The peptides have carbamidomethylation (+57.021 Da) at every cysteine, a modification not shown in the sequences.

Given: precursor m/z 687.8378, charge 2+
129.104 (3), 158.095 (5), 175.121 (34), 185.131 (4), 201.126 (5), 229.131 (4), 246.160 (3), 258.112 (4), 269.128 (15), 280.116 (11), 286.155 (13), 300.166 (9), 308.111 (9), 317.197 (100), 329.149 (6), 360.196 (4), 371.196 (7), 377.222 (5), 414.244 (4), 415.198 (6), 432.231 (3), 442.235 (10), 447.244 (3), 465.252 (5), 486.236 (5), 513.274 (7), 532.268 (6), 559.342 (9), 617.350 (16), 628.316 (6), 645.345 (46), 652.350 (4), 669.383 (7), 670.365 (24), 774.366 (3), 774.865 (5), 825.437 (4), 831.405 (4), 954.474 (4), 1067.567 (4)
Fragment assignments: y7 (825.437), y8 (954.474), y9 (1067.567), b2 (308.111), y1-H2O (129.104), a2 (280.116)
Peptide call: CFIEGEHVQQK
Match probability: 0.90
Chemical formula: C59H91N17O19S
Theoretical neutral mass: 1373.6398 Da
Share of listed intensity explained: 8%
Backbone bonds with an ion: 3 of 10
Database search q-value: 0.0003
Observed mass: 1373.661 Da
Order not fixed by the main ion series: C1-F2, G5-K11

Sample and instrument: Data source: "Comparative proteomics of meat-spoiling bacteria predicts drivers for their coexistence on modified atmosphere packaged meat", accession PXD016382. Sample details: material: bacterial cells; medium: meat simulation medium; time: exponential growth phase. Cleavage enzyme: trypsin. Tandem mass spectra were obtained on Q Exactive HF-X by means of HCD fragmentation.